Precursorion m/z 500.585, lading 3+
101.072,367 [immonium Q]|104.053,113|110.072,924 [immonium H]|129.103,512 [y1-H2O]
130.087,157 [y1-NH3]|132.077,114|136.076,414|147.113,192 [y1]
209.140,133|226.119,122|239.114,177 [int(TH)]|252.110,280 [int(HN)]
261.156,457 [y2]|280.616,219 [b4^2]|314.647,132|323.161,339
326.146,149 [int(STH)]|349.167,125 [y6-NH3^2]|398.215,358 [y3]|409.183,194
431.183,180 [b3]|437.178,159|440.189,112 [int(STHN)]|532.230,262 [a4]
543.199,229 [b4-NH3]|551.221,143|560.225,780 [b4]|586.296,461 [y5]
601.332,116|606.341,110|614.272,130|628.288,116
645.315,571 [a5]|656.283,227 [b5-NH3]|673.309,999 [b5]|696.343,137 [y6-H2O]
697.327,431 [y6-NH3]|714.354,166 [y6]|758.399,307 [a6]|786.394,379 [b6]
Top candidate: NC(+57.02)RELLQSTHNK
Certainty: firm, 99%
Modified residues: carbamidomethylation on C2
Formula: C60H102N22O21S
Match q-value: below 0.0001
Taxon: Mus musculus
Precursor neutral mass: 1498.733 Da
Residues whose order the peaks leave open: N1-R3, S8-T9

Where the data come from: Sample organism: Mus musculus. Recorded for this sample: fraction: SAX fraction pH 11. Protein digestion was performed with trypsin. Peptides were fragmented with HCD.